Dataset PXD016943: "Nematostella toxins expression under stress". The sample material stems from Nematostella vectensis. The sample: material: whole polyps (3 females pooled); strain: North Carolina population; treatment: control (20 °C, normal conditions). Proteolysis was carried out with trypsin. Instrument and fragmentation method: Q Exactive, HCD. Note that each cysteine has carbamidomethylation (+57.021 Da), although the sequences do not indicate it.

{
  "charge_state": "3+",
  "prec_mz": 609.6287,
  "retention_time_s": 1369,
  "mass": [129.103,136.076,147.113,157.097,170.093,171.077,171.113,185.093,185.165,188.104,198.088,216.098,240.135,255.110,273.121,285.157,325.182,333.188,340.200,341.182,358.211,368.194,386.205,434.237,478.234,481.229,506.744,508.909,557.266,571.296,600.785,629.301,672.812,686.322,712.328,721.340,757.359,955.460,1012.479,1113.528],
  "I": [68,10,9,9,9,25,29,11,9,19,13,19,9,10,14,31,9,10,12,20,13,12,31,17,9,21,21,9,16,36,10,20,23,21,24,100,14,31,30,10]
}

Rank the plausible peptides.
LGNTPSGSTGPTADHTTGR, probability 99%

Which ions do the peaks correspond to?
333.19: y3 | 434.24: y4 | 571.30: y5 | 686.32: y6 | 757.36: y7 | 955.46: y9 | 478.23: y9++ | 1012.48: y10 | 506.74: y10++ | 1113.53: y11 | 557.27: y11++ | 600.79: y12++ | 629.30: y13++ | 672.81: y14++ | 721.34: y15++ | 171.11: b2 | 285.16: b3 | 386.21: b4 | 712.33: y15-H2O++ | 368.19: b4-H2O | 358.21: a4 | 157.10: int(PS-CO) | 185.09: int(PS) | 188.10: int(NT-CO) | 198.09: int(NT-H2O) | 216.10: int(NT) | 255.11: int(GNT-H2O) | 273.12: int(GNT)

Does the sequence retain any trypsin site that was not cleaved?
No, none.

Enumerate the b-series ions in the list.
b2, b3 and b4.